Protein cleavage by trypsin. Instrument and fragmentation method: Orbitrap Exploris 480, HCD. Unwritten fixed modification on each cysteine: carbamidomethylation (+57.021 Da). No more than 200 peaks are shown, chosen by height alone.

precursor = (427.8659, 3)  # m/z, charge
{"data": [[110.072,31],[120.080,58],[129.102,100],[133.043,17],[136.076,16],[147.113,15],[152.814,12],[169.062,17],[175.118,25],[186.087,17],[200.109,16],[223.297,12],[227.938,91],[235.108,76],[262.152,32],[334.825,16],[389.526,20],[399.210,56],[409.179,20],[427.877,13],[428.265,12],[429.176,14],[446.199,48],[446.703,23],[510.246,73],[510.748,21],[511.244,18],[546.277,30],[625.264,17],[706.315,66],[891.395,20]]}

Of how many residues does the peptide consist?
The peptide has 10 residues.

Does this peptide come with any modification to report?
No, nothing to report.

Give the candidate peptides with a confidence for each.
DFKGQCFHSR
Match probability: 0.99

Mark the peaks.
110.072 immonium H; 120.080 immonium F; 133.043 immonium C(cam); 175.118 y1; 186.087 int GQ; 200.109 y3++; 235.108 a2; 262.152 y2; 389.526 y9+++; 399.210 y3; 409.179 y6-NH3++; 446.199 y7++; 446.703 y7++ iso1; 510.246 y8++; 510.748 y8++ iso1; 546.277 y4; 706.315 y5; 891.395 y7